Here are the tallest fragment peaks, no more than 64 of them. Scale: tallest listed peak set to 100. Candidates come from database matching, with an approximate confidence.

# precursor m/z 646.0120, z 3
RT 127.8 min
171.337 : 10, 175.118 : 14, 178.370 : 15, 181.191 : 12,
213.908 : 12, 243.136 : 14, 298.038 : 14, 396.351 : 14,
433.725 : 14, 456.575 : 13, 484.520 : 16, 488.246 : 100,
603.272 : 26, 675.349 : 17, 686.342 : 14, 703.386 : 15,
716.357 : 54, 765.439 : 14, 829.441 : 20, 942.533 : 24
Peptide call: QFNSILYQLLLDPSER
Confidence: 0.90
PTMs: none
Chemical formula: C88H138N22O27
Monoisotopic mass: 1935.0102 Da
Bonds covered: 6 of 15
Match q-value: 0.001
Specificity: one end was not made by the enzyme
Order not shown by the fragments: Q1-Q8, P13-E15
Identified fragments:
488.246 y4
716.357 y6
603.272 y5
942.533 y8
829.441 y7
175.118 y1

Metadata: This sample is of Arabidopsis thaliana origin. Enzyme used for proteolysis: trypsin.